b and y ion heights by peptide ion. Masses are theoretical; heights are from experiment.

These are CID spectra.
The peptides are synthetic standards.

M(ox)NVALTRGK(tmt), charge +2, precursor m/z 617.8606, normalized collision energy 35
376.276  1000 "y1"
433.297  667 "y2"
544.343  333 "y8^2"
545.275  333 "b5"
589.398  333 "y3"

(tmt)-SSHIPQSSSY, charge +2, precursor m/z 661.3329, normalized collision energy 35
269.113  20 "y2"
317.202  10 "b1"
376.219  20 "b5^2"
404.234  10 "b2"
440.248  100 "b6^2"
443.177  30 "y4"
459.719  20 "y8^2"
483.764  80 "b7^2"
527.280  60 "b8^2"
541.293  270 "b3"
571.236  210 "y5"
654.377  1000 "b4"
668.289  350 "y6"
751.430  20 "b5"
781.373  60 "y7"
879.489  40 "b6"
966.521  20 "b7"

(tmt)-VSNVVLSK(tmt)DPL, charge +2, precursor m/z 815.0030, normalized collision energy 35
329.239  30 "b1"
416.271  10 "b2"
530.314  50 "b3"
629.382  90 "b4"
643.416  80 "b8^2"
701.440  1000 "y4"
728.450  80 "b5"
749.456  20 "b10^2"
788.472  50 "y5"
841.534  60 "b6"
901.556  70 "y6"
928.567  20 "b7"
1000.624  70 "y7"
1099.692  20 "y8"
1213.735  20 "y9"
1300.767  60 "y10"

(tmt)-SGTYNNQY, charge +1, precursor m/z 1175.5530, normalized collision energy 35
374.224  30 "b2"
475.271  130 "b3"
638.335  240 "b4"
701.289  10 "y5"
752.378  420 "b5"
802.337  20 "y6"
859.358  30 "y7"
866.421  500 "b6"
994.479  1000 "b7"

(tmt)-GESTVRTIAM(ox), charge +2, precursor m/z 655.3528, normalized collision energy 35
237.090  40 "y2"
287.192  30 "b1"
404.223  10 "y7^2"
416.234  220 "b2"
430.245  150 "b6^2"
451.222  10 "y4"
480.769  100 "b7^2"
503.266  30 "b3"
537.311  210 "b8^2"
572.830  1000 "b9^2"
604.314  70 "b4"
607.323  30 "y5"
703.382  100 "b5"
706.392  30 "y6"
807.439  20 "y7"
859.484  30 "b6"
894.471  130 "y8"
960.531  10 "b7"
1023.514  20 "y9"
1073.615  40 "b8"
1144.652  50 "b9"

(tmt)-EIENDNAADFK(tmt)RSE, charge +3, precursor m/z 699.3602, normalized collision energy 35
359.213  70 "b1"
374.729  20 "y4^2"
391.194  10 "y3"
448.264  730 "y5^2"
472.297  60 "b2"
505.777  60 "y6^2"
541.296  40 "y7^2"
576.814  40 "y8^2"
601.339  120 "b3"
633.836  1000 "y9^2"
691.349  10 "y10^2"
715.382  40 "b4"
748.451  150 "y4"
812.892  60 "y12^2"
830.409  510 "b5"
853.443  50 "b11^2"
869.434  160 "y13^2"
895.520  60 "y5"
944.452  40 "b6"
1010.547  20 "y6"
1015.489  40 "b7"
1081.584  20 "y7"
1086.526  20 "b8"
1201.553  210 "b9"

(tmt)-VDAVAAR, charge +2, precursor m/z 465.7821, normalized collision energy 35
175.119  270 "y1"
244.153  10 "y5^2"
246.156  20 "y2"
301.666  60 "y6^2"
317.193  30 "y3"
329.239  100 "b1"
416.262  90 "y4"
444.266  1000 "b2"
487.299  530 "y5"
515.303  80 "b3"
602.326  140 "y6"
614.371  190 "b4"
685.408  270 "b5"
756.445  240 "b6"

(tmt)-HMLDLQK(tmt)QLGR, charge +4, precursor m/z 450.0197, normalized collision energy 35
175.119  20 "y1"
232.140  30 "y2"
249.638  50 "b2^2"
306.180  90 "b3^2"
345.224  40 "y3"
357.899  40 "y7^3"
363.694  430 "b4^2"
367.229  250 "b1"
415.774  210 "y5^2"
420.236  90 "b5^2"
433.936  20 "y9^3"
442.265  160 "b7^3"
473.283  100 "y4"
477.617  60 "y10^3"
479.803  210 "y6^2"
484.265  50 "b6^2"
484.951  100 "b8^3"
498.270  220 "b2"
522.646  20 "b9^3"
536.345  350 "y7^2"
541.653  10 "b10^3"
593.859  1000 "y8^2"
611.354  20 "b3"
650.401  200 "y9^2"
662.894  30 "b7^2"
726.381  90 "b4"
726.924  40 "b8^2"
839.465  20 "b5"

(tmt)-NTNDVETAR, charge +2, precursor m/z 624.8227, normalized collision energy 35
175.119  10 "y1"
246.156  20 "y2"
344.213  70 "b1"
345.674  10 "y6^2"
347.204  200 "y3"
445.261  40 "b2"
476.246  40 "y4"
559.304  90 "b3"
575.315  930 "y5"
674.331  1000 "b4"
690.342  50 "y6"
773.399  160 "b5"
804.385  60 "y7"
902.442  320 "b6"
905.432  100 "y8"
1003.489  80 "b7"
1074.526  120 "b8"

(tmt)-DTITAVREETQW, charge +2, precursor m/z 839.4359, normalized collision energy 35
333.156  10 "y2"
345.197  570 "b1"
434.203  10 "y3"
446.245  40 "b2"
493.795  40 "b7^2"
558.317  120 "b8^2"
559.329  50 "b3"
560.275  10 "y9^2"
622.838  240 "b9^2"
660.377  80 "b4"
667.341  10 "y11^2"
673.362  50 "b10^2"
731.414  620 "b5"
737.391  800 "b11^2"
848.390  30 "y6"
947.458  40 "y7"
986.583  90 "b7"
1018.495  60 "y8"
1115.626  40 "b8"
1119.543  70 "y9"
1232.627  40 "y10"
1244.668  70 "b9"
1333.675  1000 "y11"
1345.716  30 "b10"

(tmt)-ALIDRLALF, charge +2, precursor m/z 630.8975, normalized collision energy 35
279.170  40 "y2"
301.207  190 "b1"
350.207  10 "y3"
399.755  250 "b5^2"
414.291  340 "b2"
424.255  20 "y7^2"
456.297  570 "b6^2"
463.292  30 "y4"
480.797  30 "y8^2"
491.816  250 "b7^2"
527.375  340 "b3"
548.358  1000 "b8^2"
619.393  710 "y5"
642.402  680 "b4"
734.420  390 "y6"
798.503  20 "b5"
847.504  190 "y7"
911.588  10 "b6"
960.588  160 "y8"
982.625  20 "b7"
1095.709  40 "b8"

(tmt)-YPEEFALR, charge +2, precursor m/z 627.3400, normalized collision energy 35
288.203  10 "y2"
359.240  10 "y3"
393.234  490 "b1"
490.286  20 "b2"
506.309  380 "y4"
619.329  170 "b3"
635.351  220 "y5"
748.371  420 "b4"
764.394  20 "y6"
861.446  1000 "y7"
895.440  120 "b5"
966.477  280 "b6"
1079.561  180 "b7"

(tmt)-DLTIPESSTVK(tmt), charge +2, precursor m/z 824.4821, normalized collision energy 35
345.197  110 "b1"
376.276  100 "y1"
458.281  100 "b2"
475.344  30 "y2"
559.329  360 "b3"
576.392  30 "y3"
663.424  50 "y4"
672.413  550 "b4"
750.456  100 "y5"
879.498  20 "y6"
898.508  50 "b6"
976.551  1000 "y7"
985.540  20 "b7"
1072.572  10 "b8"
1089.635  90 "y8"
1173.620  20 "b9"
1190.683  80 "y9"
1272.688  40 "b10"
1303.767  50 "y10"